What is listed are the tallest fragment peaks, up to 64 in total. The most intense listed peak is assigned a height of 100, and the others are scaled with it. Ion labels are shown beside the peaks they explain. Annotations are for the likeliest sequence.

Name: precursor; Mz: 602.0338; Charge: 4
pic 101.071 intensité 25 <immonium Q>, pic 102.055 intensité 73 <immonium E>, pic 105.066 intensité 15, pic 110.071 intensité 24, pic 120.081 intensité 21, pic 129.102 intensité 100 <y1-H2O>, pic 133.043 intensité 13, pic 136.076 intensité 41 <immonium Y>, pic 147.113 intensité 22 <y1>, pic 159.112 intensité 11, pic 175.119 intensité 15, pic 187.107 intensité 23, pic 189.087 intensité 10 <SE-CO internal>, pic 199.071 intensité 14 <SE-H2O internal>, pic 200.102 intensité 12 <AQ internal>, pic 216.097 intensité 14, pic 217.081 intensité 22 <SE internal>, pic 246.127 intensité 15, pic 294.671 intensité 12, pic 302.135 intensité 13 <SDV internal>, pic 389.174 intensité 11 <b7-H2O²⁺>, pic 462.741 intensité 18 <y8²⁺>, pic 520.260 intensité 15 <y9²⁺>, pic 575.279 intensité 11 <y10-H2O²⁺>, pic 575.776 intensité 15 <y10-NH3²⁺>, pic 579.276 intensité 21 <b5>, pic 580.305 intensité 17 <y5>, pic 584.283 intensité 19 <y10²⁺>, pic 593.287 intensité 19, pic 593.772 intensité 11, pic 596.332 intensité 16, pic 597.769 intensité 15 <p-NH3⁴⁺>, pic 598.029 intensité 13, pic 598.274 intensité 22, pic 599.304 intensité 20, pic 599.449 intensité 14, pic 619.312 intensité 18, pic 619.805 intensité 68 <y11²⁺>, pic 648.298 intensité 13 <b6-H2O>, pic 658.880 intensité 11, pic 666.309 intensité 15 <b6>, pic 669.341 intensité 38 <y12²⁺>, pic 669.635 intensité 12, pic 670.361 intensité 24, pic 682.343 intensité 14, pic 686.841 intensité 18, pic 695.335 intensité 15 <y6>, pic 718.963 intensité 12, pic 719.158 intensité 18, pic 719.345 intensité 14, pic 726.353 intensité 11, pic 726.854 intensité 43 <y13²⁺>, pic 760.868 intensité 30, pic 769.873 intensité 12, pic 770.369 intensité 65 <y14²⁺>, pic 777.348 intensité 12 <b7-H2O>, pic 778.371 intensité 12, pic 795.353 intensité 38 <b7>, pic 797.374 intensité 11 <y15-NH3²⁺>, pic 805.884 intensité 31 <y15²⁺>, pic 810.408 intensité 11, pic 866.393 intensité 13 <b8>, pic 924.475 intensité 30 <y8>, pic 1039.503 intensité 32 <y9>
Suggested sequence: TKDYASEASDVAQN(+0.98)TKDYAAQK (98%)
Modified residues: deamidation on N14
Molecular formula: C101H157N27O41
Intensity explained: 64%
Bonds covered: 13 of 21
Precursor neutral mass: 2404.106 Da
Residues whose order the peaks leave open: T1-A5, T15-K16, Y18-Q21

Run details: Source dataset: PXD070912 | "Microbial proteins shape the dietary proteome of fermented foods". Proteins were digested with trypsin. The spectra come from Orbitrap Exploris 480, and fragmentation was by HCD.